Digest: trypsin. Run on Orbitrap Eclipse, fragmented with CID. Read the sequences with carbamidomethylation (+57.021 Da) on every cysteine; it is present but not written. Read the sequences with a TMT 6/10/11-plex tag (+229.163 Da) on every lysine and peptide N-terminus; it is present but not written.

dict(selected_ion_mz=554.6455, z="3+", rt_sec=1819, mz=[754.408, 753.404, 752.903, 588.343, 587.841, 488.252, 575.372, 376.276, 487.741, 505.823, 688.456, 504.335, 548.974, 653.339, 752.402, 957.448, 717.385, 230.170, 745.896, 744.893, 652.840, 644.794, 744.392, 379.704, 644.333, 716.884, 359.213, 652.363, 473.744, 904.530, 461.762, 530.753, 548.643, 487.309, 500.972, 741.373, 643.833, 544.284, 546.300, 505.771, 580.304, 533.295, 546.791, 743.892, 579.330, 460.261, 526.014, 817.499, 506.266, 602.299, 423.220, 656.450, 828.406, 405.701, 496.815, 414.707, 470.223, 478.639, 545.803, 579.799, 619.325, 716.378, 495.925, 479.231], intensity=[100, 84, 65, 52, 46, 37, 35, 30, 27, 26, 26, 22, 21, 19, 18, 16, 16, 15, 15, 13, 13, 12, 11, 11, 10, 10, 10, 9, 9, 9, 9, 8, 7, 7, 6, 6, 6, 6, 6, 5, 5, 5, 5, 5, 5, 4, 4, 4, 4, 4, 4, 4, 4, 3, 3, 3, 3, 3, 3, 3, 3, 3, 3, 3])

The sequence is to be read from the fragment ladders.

The precursor is at m/z 554.6455, its charge is 3+, and its neutral mass is 1660.915 Da.

y ladder, starting at 19.018 for water plus a proton, read from the C-terminus:
y1 376.276: +357.258 = K(+229.16)
y2 504.335: +128.059 = Q
y3 575.372: +71.037 = A
y4 688.456: +113.084 = L/I
y5 817.499: +129.043 = E
y6 904.530: +87.031 = S
Gap between the last y ion and the whole peptide (MH+): 757.39 = a stretch that the mass alone does not identify

b-ion series, N-terminus onward, starting at 1.007 (a proton):
b1 359.213: +358.206 = E with the terminal +229.16
b2 488.252: +129.039 = E
b3 602.299: +114.047 = N

Joining the ladders at b 602.299 and y 904.530: 156.10 = R

EENRSEIAQK matches; calculated mass 1660.915 Da. Note that the steps do not separate L from I.

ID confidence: confident
What each peak is:
  376.276 y1
  504.335 y2
  575.372 y3
  688.456 y4
  817.499 y5
  904.530 y6
  587.841 y8++
  652.363 y9++
  359.213 b1
  488.252 b2
  602.299 b3
  379.704 b4++
  423.220 b5++
  487.741 b6++
  544.284 b7++
  579.799 b8++
  643.833 b9++
  487.309 y2-NH3
  579.330 y8-NH3++
  741.373 b4-NH3
  828.406 b5-NH3
  414.707 b5-NH3++
  957.448 b6-NH3
  479.231 b6-NH3++
  460.261 a2
  548.643 prec-H2O+++
  548.974 prec-NH3+++
  230.170 whole tag
  588.343 y8++ 13C